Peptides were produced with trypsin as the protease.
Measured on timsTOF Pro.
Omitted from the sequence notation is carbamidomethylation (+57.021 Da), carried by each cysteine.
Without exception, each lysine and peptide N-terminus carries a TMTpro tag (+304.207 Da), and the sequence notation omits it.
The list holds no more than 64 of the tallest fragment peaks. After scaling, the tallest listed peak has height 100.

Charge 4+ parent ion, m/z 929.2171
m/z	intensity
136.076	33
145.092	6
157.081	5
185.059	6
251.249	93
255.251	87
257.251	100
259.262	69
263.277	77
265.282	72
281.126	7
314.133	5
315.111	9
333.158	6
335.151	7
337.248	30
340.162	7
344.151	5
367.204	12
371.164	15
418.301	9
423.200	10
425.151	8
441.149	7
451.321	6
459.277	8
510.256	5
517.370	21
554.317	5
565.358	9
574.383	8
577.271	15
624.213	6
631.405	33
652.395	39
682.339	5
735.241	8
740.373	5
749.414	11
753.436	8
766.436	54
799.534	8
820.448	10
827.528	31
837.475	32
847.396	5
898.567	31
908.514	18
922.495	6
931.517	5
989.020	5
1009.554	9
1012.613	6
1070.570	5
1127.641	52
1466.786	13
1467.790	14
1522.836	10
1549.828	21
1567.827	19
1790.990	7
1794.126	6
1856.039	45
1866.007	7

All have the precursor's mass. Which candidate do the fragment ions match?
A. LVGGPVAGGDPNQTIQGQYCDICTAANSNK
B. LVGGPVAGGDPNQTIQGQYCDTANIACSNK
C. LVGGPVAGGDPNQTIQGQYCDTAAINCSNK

A
The matched b and y ions number 18 for A, 14 for B and 14 for C.

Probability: 99%
Fragment annotation:
* 766.436 = y4
* 1127.641 = b10
* 652.395 = y3
* 136.076 = immonium Y
* 631.405 = b4
* 837.475 = y5
* 898.567 = b7
* 827.528 = b6
* 1549.828 = b14-H2O
* 517.370 = b2
* 1567.827 = b14
* 908.514 = y6
* 1467.790 = b13 iso1
* 1466.786 = b13
* 749.414 = y4-NH3
* 820.448 = y5-NH3
* 565.358 = y2
* 418.301 = b1
* 1009.554 = y7
* 799.534 = a6
* 574.383 = b3
* 340.162 = int PNQ
* 1866.007 = b17
* 1790.990 = b16-H2O
* 1012.613 = b9
* 451.321 = y1